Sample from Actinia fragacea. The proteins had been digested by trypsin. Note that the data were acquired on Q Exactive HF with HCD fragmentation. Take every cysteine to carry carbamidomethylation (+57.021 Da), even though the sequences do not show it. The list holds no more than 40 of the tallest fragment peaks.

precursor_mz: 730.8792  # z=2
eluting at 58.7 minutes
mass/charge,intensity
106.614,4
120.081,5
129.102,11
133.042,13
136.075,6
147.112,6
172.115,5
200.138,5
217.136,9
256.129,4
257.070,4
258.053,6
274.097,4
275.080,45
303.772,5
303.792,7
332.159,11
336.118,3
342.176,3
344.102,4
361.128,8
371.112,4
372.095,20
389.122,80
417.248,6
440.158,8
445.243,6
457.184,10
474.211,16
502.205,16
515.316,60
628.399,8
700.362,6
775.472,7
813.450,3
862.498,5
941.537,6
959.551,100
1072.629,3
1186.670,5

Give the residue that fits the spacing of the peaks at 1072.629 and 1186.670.
Between the peaks lies a gap of 114.041, matching asparagine (N), for which the residue mass is 114.043.

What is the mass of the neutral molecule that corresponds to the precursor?
From (m/z − 1.00728) × 2 we get 1459.744 Da.

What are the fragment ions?
y1 147.11, y5 515.32, y6 628.40, y7 775.47, y8 862.50, y9 959.55, y10 1072.63, y11 1186.67, b2 275.08, b3 389.12, b4 502.21, y1-H2O 129.10, y9-H2O 941.54, b2-H2O 257.07, b2-NH3 258.05, b3-H2O 371.11, b3-NH3 372.10, a1 133.04, a3 361.13, a4 474.21, int PAS 256.13, int PSF 332.16, int NNI 342.18, int IPSF 445.24, Imm-F 120.08

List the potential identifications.
1. CNNIPSFLPASLK: near certain

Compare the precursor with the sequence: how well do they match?
Since the calculated m/z is 730.8819, the error works out to -3.8 ppm.

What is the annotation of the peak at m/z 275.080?
The peak at m/z 275.080 is the ion b2, which here means the first 2 residues (CN), charge 1+.

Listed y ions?
y1, y5, y6, y7, y8, y9, y10 and y11.

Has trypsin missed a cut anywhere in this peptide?
No missed sites.